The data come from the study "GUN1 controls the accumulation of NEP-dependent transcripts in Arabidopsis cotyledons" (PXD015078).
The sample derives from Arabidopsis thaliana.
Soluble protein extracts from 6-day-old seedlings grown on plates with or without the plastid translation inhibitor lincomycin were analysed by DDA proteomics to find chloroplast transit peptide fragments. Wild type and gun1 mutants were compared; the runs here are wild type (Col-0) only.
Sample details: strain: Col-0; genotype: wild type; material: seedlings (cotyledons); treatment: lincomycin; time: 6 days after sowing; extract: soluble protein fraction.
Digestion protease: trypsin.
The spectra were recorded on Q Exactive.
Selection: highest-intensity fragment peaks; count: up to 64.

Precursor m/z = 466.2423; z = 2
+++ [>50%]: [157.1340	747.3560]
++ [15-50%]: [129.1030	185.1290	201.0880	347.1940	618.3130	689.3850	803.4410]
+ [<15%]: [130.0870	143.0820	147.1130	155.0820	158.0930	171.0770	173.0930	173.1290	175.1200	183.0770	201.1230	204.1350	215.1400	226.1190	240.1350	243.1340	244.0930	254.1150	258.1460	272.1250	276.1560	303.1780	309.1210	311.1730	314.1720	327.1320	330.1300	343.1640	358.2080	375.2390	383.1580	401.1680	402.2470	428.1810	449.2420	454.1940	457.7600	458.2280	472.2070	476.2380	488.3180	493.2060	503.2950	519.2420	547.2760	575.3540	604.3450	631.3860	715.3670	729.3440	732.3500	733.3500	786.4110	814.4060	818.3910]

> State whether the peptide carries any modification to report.
No modification to report.

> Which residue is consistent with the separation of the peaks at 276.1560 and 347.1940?
The residue mass of alanine (A) is 71.0371, which matches the gap of 71.0380.

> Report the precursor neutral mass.
930.470 Da = 2 × (m/z − 1.00728).

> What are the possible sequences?
AIEAAEAEK
Confidence: very high
Runners-up: nothing close

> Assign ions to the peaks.
y1-H2O at 129.10 | y1-NH3 at 130.09 | int. AA at 143.08 | y1 at 147.11 | a2 at 157.13 | int. EA-CO at 173.09 | int. EA-H2O at 183.08 | b2 at 185.13 | int. EA at 201.09 | int. IE-CO at 215.14 | int. IE at 243.13 | int. EAA-H2O at 254.12 | y2-H2O at 258.15 | int. EAA at 272.13 | y2 at 276.16 | b3 at 314.17 | int. EAE at 330.13 | int. AAEA at 343.16 | y3 at 347.19 | int. EAAE at 401.17 | y4-H2O at 458.23 | y4 at 476.24 | y5 at 547.28 | y6 at 618.31 | y7-H2O at 729.34 | y7 at 747.36

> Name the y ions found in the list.
y1, y2, y3, y4, y5, y6 and y7.

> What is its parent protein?
Alanine aminotransferase 2, mitochondrial (ALAAT2, Q9LDV4), residues 467 to 475; the same sequence is also encoded elsewhere (other genes: 3).

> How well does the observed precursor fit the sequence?
Theory gives m/z 466.2402; the error is then +4.5 ppm.